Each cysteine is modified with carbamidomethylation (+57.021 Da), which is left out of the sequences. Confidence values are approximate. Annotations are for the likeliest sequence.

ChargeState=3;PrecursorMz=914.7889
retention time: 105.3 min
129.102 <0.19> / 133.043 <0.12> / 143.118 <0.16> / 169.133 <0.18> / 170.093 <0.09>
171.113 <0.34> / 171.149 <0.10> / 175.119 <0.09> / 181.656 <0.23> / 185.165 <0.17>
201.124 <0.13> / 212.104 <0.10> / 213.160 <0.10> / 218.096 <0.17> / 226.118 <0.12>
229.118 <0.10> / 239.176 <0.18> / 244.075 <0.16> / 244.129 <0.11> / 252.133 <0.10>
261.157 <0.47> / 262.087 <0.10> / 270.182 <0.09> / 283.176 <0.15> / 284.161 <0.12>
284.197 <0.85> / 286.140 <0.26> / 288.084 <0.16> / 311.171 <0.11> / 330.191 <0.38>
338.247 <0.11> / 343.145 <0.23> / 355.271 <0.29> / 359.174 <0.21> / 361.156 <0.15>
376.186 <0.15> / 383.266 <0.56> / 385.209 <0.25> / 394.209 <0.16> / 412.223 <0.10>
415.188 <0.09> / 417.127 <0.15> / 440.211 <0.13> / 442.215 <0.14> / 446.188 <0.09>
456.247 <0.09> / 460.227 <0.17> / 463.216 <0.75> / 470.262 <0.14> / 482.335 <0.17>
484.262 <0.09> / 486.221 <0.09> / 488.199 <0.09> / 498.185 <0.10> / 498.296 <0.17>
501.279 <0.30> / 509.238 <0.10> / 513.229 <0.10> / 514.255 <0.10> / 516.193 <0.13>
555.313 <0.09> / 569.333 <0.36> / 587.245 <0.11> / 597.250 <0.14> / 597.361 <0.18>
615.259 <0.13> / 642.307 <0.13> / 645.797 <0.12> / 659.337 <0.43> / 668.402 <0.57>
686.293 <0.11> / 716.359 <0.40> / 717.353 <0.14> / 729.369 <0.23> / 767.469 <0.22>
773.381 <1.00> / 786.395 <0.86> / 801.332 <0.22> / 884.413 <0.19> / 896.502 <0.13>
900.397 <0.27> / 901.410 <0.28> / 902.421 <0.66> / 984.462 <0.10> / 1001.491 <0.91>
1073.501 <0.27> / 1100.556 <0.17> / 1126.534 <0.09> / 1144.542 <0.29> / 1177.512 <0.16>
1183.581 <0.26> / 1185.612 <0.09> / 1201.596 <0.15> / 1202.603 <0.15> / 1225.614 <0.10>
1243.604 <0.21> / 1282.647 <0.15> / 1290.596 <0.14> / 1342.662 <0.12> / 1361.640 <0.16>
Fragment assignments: y2 +NK at 261.157, y3 +D at 376.186, y4 +S at 463.216, y6 +PV at 659.337, y7 +G at 716.359, y8 +G at 773.381, y9 +E at 902.421, y10 +V at 1001.491, y11 +V at 1100.556, y13 +CT at 1361.640, y21(2+) at 1073.501, b2 +VA at 171.113, b3 +L at 284.197, b4 +V at 383.266, b5 +V at 482.335, b6 +D at 597.361, b7 +A at 668.402, b8 +V at 767.469, b9 +E at 896.502, b12 +GDD at 1183.581, b13 +V at 1282.647, y1-18 at 129.102, y2-17 at 244.129, y4-17 at 446.188, y6-17 at 642.307, y9-18 at 884.413, y10-17 at 984.462, a2 at 143.118, a4 at 355.271, internal LV-28 at 185.165, internal TV at 201.124, internal GGP at 212.104, internal LV at 213.160, internal VE at 229.118, internal CT-18 at 244.075, internal CT at 262.087, internal PVS at 284.161, internal VDA at 286.140, internal GDD at 288.084, internal GGPV at 311.171, internal VCT-18 at 343.145, internal VCT at 361.156, internal VVDA at 385.209, internal EGDD at 417.127, internal PVSDN at 513.229, imm(C(cam)) at 133.043
First choice: VALVVDAVEGDDVVCTVVEGGPVSDNK
Estimated confidence: 0.99
Modifications: only the fixed ones
Molecular formula: C116H192N30O44S
Explained intensity: 58%
Neutral mass: 2741.345 Da
Probable co-eluting peptide: NMITGAAQM(ox)DGAILVVAATDGPMPQTR [z=3] - y1 at 175.119, b3 at 359.174, b4 at 460.227, y4 at 501.279, y6 at 729.369, y7 at 786.395, y11 at 1144.542, y12 at 1243.604

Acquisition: The analysed material came from Mycobacterium tuberculosis H37Rv. The study uses induction of the ribosome-stalling toxin VapC4 in Mycobacterium tuberculosis to find newly synthesized proteins and help annotate open reading frames. A vapC4 expression plasmid was induced (or not) with anhydrotetracycline in a parental strain and a vapBC4 deletion strain, and nascent proteins were labelled and enriched. Digestion enzyme: trypsin. Acquisition instrument: Orbitrap Eclipse.